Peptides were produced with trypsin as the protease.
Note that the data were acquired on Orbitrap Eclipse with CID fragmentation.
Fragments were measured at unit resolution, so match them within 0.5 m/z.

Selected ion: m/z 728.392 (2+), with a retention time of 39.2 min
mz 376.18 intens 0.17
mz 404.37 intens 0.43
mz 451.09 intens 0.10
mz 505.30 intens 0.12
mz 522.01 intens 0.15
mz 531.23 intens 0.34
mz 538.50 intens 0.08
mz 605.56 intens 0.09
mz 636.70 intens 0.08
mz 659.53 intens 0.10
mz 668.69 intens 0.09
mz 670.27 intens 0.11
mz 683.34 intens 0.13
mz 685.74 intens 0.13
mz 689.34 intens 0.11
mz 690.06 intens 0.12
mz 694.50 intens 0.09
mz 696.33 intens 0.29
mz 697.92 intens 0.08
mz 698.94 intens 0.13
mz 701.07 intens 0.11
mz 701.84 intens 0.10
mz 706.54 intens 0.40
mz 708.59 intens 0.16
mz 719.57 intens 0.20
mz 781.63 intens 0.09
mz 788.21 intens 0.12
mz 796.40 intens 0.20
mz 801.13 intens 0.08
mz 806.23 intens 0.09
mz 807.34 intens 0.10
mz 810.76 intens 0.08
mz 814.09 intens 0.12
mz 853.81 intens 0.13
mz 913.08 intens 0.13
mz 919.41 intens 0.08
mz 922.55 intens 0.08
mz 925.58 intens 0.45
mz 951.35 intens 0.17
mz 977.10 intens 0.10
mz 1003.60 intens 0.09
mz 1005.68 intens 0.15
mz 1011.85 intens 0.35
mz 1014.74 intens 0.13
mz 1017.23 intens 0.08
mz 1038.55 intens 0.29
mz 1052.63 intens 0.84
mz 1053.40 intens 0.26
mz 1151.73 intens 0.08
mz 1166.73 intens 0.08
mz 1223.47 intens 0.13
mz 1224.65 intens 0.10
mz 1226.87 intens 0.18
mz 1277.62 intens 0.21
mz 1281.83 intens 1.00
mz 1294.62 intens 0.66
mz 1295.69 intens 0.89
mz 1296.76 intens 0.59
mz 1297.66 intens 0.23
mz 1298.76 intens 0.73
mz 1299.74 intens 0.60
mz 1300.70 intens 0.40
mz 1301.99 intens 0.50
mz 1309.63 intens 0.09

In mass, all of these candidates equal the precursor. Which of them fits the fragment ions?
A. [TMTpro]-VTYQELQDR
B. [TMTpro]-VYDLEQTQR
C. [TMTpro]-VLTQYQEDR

The peptide is [TMTpro]-VTYQELQDR (A). Matched ions (b and y): 12 for A, 3 for B and 4 for C.

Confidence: 0.99
Peak annotations:
a1	376.18
b1	404.37
b2	505.30
y4	531.23
precursor-H2O 2+	719.57
y6	788.21
b4	796.40
b5	925.58
y7	951.35
b6	1038.55
y8	1052.63
b7	1166.73
b8	1281.83